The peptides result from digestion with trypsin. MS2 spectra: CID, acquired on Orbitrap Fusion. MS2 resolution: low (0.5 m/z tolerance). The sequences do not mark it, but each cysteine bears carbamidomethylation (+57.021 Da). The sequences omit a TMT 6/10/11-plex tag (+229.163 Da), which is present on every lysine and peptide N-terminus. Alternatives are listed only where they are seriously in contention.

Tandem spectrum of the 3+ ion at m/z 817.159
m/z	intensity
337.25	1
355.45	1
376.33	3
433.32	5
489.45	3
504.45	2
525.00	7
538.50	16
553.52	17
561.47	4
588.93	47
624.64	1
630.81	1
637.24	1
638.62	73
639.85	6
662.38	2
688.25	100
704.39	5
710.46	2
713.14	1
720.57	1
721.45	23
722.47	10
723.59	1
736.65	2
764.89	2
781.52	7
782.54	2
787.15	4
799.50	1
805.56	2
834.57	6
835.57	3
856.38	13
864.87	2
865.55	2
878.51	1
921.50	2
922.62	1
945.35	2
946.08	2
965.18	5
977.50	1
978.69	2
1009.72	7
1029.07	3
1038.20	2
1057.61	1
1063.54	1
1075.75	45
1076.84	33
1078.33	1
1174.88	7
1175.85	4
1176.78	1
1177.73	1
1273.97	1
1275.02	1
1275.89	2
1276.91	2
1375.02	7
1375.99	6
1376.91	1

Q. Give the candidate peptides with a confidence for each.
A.
  AAAPVAAPVAGAVVPGSLPTFK | 99%

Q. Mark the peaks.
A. y1 376.33; y8^2+ 538.50; b11^2+ 553.52; b12^2+ 588.93; b13^2+ 638.62; b14^2+ 688.25; y4 721.45; y4 isotope 722.47; b7 781.52; b7 isotope 782.54; y5 834.57; y5 isotope 835.57; b18-H2O^2+ 856.38; y7 978.69; y8 1075.75; y8 isotope 1076.84; y9 1174.88; y9 isotope 1175.85; b13 1275.89; b13 isotope 1276.91; b14 1375.02; b14 isotope 1375.99